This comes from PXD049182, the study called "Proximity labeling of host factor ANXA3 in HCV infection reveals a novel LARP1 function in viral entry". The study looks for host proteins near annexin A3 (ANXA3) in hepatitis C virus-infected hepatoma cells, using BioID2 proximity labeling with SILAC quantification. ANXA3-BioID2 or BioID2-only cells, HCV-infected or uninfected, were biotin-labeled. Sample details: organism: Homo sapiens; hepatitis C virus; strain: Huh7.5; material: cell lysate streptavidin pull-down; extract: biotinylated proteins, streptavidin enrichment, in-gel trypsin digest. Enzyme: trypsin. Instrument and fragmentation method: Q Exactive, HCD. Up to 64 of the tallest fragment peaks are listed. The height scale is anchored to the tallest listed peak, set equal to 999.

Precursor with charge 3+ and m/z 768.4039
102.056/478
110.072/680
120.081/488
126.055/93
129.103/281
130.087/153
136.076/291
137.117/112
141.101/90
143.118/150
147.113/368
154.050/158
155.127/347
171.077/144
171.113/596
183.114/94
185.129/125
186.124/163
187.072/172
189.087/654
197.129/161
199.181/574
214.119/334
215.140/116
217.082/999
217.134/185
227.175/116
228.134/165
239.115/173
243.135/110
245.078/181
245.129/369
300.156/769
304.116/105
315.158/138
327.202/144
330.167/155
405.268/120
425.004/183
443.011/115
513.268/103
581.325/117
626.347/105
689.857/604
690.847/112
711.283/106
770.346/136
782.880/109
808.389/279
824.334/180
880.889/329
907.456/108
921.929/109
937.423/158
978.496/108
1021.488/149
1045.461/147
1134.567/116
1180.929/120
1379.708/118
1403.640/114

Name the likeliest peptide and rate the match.
1. LGEINVIGEPFLNVNC[+57.0215]EHIK[+8.0142]: near certain

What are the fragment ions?
102.06: Imm-E | 110.07: Imm-H | 120.08: Imm-F | 137.12: y1-18 | 143.12: a2 | 155.13: y1 | 171.11: b2 | 300.16: b3 | 327.20: internal INV | 405.27: y3 | 626.35: b6 | 689.86: y11^2+ | 782.88: y13^2+ | 808.39: y6 | 907.46: y7 | 1021.49: y8 | 1134.57: y9 | 1379.71: b13-17

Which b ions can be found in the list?
b2, b3 and b6.